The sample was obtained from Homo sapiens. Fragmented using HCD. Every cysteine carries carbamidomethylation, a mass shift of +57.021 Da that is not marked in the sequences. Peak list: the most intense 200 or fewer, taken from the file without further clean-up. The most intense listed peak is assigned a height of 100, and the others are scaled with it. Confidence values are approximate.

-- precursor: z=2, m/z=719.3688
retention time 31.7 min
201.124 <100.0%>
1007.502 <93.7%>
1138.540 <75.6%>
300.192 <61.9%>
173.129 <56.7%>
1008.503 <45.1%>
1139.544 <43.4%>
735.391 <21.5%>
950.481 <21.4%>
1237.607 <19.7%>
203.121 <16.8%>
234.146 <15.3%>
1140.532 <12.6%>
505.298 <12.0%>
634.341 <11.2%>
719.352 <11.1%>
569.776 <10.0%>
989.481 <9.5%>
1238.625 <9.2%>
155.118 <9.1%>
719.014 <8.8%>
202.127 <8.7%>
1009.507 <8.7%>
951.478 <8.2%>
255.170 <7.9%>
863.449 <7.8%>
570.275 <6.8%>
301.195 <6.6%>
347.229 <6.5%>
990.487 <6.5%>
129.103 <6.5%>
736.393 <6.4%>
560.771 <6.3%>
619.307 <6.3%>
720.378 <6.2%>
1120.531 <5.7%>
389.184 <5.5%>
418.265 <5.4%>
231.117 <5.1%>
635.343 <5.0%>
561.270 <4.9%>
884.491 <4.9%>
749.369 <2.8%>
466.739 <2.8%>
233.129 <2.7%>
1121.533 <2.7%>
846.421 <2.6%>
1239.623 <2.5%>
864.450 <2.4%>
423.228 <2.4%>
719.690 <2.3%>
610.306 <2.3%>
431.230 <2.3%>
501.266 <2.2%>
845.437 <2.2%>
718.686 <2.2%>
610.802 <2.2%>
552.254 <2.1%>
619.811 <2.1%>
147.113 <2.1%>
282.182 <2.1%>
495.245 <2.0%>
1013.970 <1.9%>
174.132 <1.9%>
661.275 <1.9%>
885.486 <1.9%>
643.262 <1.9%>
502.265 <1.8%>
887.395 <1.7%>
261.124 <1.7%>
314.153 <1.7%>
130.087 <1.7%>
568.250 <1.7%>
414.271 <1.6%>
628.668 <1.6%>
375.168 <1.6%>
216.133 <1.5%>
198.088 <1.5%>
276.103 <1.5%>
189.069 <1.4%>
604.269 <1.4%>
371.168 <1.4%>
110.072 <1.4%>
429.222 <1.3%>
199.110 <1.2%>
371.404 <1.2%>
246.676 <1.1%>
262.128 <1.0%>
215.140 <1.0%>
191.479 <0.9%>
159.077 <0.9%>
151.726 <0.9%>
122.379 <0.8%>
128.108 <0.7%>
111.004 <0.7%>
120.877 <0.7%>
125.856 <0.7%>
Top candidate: SLVMGSQTESALSK
Assignment confidence: 99%
Other possibilities: none
Modifications: none | Monoisotopic mass: 1436.7181 Da | Precursor mass error: +3.4 ppm | Share of listed intensity explained: 85% | Backbone bonds with an ion: 12 of 13 | Observed mass: 1436.723 Da | Stretches of unproven order: S1-L2
Peak assignments: 129.103 = y(1)-H2O, 130.087 = y(1)-NH3, 147.113 = y(1), 159.077 = internal SA, 173.129 = a(2), 174.132 = a(2) isotope, 189.069 = internal MG, 201.124 = b(2), 202.127 = b(2) isotope, 203.121 = internal VM-CO, 216.133 = y(2)-H2O, 231.117 = internal VM, 234.146 = y(2), 276.103 = internal MGS, 282.182 = b(3)-H2O, 300.192 = b(3), 301.195 = b(3) isotope, 347.229 = y(3), 375.168 = internal VMGS, 418.265 = y(4), 431.230 = b(4), 466.739 = y(9)-H2O++, 495.245 = y(10)-H2O++, 505.298 = y(5), 560.771 = y(11)-H2O++, 561.270 = y(11)-H2O++ isotope, 569.776 = y(11)++, 570.275 = y(11)++ isotope, 610.306 = y(12)-H2O++, 610.802 = y(12)-H2O++ isotope, 619.307 = y(12)++, 619.811 = y(12)++ isotope, 634.341 = y(6), 635.343 = y(6) isotope, 735.391 = y(7), 736.393 = y(7) isotope, 845.437 = y(8)-H2O, 846.421 = y(8)-NH3, 863.449 = y(8), 864.450 = y(8) isotope, 950.481 = y(9), 951.478 = y(9) isotope, 989.481 = y(10)-H2O, 990.487 = y(10)-H2O isotope, 1007.502 = y(10), 1008.503 = y(10) isotope, 1009.507 = y(10) 2nd isotope, 1120.531 = y(11)-H2O, 1121.533 = y(11)-H2O isotope, 1138.540 = y(11), 1139.544 = y(11) isotope, 1237.607 = y(12)